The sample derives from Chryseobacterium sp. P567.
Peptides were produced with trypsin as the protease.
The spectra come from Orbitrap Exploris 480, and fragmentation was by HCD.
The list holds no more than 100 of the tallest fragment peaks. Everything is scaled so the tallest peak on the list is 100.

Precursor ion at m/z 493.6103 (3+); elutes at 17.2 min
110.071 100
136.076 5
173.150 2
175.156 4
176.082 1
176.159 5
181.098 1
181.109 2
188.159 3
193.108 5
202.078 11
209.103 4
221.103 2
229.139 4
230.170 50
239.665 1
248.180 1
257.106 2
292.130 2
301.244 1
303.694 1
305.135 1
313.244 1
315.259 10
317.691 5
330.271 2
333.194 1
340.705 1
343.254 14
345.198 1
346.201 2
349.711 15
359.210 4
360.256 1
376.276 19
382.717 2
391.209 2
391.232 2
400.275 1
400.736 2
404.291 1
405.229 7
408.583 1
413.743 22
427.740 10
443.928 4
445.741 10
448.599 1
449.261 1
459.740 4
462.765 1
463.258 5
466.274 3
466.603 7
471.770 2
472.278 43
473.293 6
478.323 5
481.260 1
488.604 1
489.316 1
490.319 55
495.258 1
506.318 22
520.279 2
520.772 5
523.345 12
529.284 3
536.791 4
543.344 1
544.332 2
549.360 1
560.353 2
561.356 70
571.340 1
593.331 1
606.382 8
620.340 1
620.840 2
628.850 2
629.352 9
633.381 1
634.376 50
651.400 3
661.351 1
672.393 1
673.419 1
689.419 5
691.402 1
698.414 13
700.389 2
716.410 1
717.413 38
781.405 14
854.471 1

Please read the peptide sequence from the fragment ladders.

Precursor (3+) at m/z 493.6103: neutral mass 1477.809 Da.

y series (read from the C-terminus; start 19.018, water plus a proton):
y1 376.276: +357.258 = K(+229.16)
y2 490.319: +114.043 = N
y3 561.356: +71.037 = A
y4 698.414: +137.058 = H
MH+ exceeds the last y ion by 780.40, corresponding to residues not identified by this step

Take a proton (1.007) as the start and read the b series from the N-terminus:
b1 343.254: +342.247 = L/I with the terminal +229.16
b2 506.318: +163.064 = Y
b3 634.376: +128.058 = Q
b4 781.405: +147.029 = M(+15.99)

So the match is (tmt)-IYQM(ox)HANK(tmt), and its mass works out to 1477.812 Da. The mass differences alone cannot distinguish L from I.

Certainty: 99%
Ion assignments: 110.07 imm. H, 561.36 y3, 490.32 y2, 230.17 intact tag, 634.38 b3, 472.28 parent-CH4SO^3+, 717.41 b4-CH4SO, 506.32 b2, 376.28 y1, 349.71 y4^2+, 343.25 b1, 781.41 b4, 698.41 y4, 315.26 a1, 606.38 a3, 473.29 y2-NH3, 136.08 imm. Y, 478.32 a2, 209.10 internal HA, 459.74 b5^2+, 544.33 y3-NH3, 181.11 internal HA-CO, 292.13 internal YQ, 495.26 b6^2+, 854.47 b5-CH4SO, 543.34 y3-H2O